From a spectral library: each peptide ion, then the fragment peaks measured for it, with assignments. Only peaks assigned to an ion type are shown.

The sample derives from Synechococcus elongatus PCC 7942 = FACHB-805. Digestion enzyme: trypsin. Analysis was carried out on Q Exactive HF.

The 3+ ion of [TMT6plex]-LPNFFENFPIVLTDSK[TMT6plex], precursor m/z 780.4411
120.08 = 999 [imm F] / 183.15 = 346 [int PI-CO] / 185.16 = 44 [int IV-CO] / 211.14 = 308 [int PI]
212.10 = 43 [int PN] / 213.16 = 49 [int IV] / 215.14 = 21 [int LT] / 226.08 = 58 [int EN-H2O]
230.17 = 361 [cleaved tag] / 234.12 = 40 [int NF-CO] / 244.09 = 41 [int EN] / 245.13 = 26 [int FP]
262.12 = 21 [int NF] / 277.12 = 67 [int FE] / 310.21 = 144 [int PIV] / 315.26 = 84 [a_1]
343.25 = 261 [b_1] / 359.17 = 54 [int PNF] / 376.28 = 266 [y_1] / 391.16 = 51 [int FEN]
463.31 = 589 [y_2] / 554.35 = 210 [b_3] / 578.33 = 240 [y_3] / 635.28 = 23 [int PNFFE]
661.37 = 37 [y_4-H2O] / 673.42 = 88 [a_4] / 679.38 = 343 [y_4] / 701.42 = 437 [b_4]
749.32 = 21 [int PNFFEN] / 774.46 = 34 [y_5-H2O] / 792.47 = 183 [y_5] / 820.49 = 38 [a_5]
848.49 = 158 [b_5] / 873.52 = 20 [y_6-H2O] / 891.54 = 114 [y_6] / 949.54 = 22 [a_6]
977.53 = 172 [b_6] / 1004.62 = 31 [y_7] / 1063.58 = 35 [a_7] / 1091.57 = 285 [b_7]
1101.67 = 89 [y_8] / 1210.65 = 75 [a_8] / 1221.61 = 24 [b_8-NH3] / 1238.64 = 126 [b_8]
Est. probability: 99%

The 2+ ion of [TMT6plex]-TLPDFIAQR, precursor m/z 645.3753
112.09 = 116 [imm R-NH3] / 120.08 = 510 [imm F] / 158.09 = 219 [y_1-NH3] / 175.12 = 882 [y_1]
200.10 = 122 [int AQ] / 213.09 = 180 [int PD] / 230.17 = 999 [cleaved tag] / 233.16 = 53 [int FI-CO]
261.16 = 55 [int FI] / 286.15 = 147 [y_2-NH3] / 303.18 = 58 [y_2] / 303.22 = 221 [a_1]
331.22 = 676 [b_1] / 357.19 = 143 [y_3-NH3] / 360.16 = 273 [int PDF] / 374.21 = 100 [y_3]
416.31 = 139 [a_2] / 426.29 = 70 [b_2-H2O] / 444.30 = 455 [b_2] / 473.24 = 108 [int LPDF]
487.30 = 54 [y_4] / 544.28 = 61 [int PDFIA] / 634.37 = 838 [y_5] / 656.38 = 758 [b_4]
775.45 = 85 [a_5] / 803.45 = 486 [b_5] / 846.45 = 383 [y_7] / 888.54 = 62 [a_6]
916.53 = 133 [b_6] / 959.53 = 131 [y_8] / 987.57 = 77 [b_7]
Est. probability: 99%

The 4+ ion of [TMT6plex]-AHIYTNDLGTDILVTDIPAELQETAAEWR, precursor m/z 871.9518
136.08 = 130 [imm Y] / 159.09 = 129 [imm W] / 175.12 = 236 [y_1] / 230.17 = 404 [cleaved tag]
298.14 = 317 [int PAE] / 361.20 = 306 [y_2] / 411.22 = 97 [int IPAE] / 438.27 = 187 [b_2]
522.77 = 648 [b_7++] / 551.35 = 211 [b_3] / 579.31 = 176 [b_8++] / 607.82 = 143 [b_9++]
632.32 = 90 [y_5] / 706.85 = 234 [b_11-H2O++] / 714.41 = 129 [b_4] / 715.86 = 999 [b_11++]
733.36 = 162 [y_6] / 772.40 = 133 [b_12++] / 862.41 = 129 [y_7] / 990.46 = 134 [y_8]
1044.53 = 133 [b_7] / 1103.55 = 108 [y_9] / 1400.68 = 401 [y_12]
Est. probability: 99%

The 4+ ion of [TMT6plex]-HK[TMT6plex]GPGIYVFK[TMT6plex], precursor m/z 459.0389
110.07 = 219 [imm H] / 120.08 = 375 [imm F] / 136.08 = 881 [imm Y] / 155.08 = 31 [int GP]
230.17 = 778 [cleaved tag] / 261.17 = 58 [b_3+++] / 312.53 = 157 [b_5+++] / 350.23 = 70 [b_6+++]
362.75 = 130 [b_2++] / 367.23 = 83 [b_1] / 376.28 = 565 [y_1] / 391.26 = 412 [b_3++]
468.30 = 999 [b_5++] / 523.34 = 890 [y_2] / 524.84 = 514 [b_6++] / 569.36 = 25 [int K[TMT6plex]GPG]
606.37 = 182 [b_7++] / 622.41 = 218 [y_3] / 785.48 = 40 [y_4]
Est. probability: 99%

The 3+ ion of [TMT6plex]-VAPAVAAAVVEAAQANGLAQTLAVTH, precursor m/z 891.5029
110.07 = 221 [imm H] / 156.08 = 574 [y_1] / 230.17 = 999 [cleaved tag] / 239.11 = 212 [y_2-H2O]
257.12 = 547 [y_2] / 300.16 = 120 [int VEA] / 329.24 = 156 [b_1] / 356.19 = 263 [y_3]
400.28 = 359 [b_2] / 427.23 = 277 [y_4] / 568.37 = 437 [b_4] / 641.36 = 138 [y_6]
667.43 = 719 [b_5] / 738.47 = 436 [b_6] / 809.51 = 394 [b_7] / 840.46 = 131 [y_8]
880.55 = 756 [b_8] / 979.61 = 409 [b_9] / 1078.69 = 143 [b_10]
Est. probability: 99%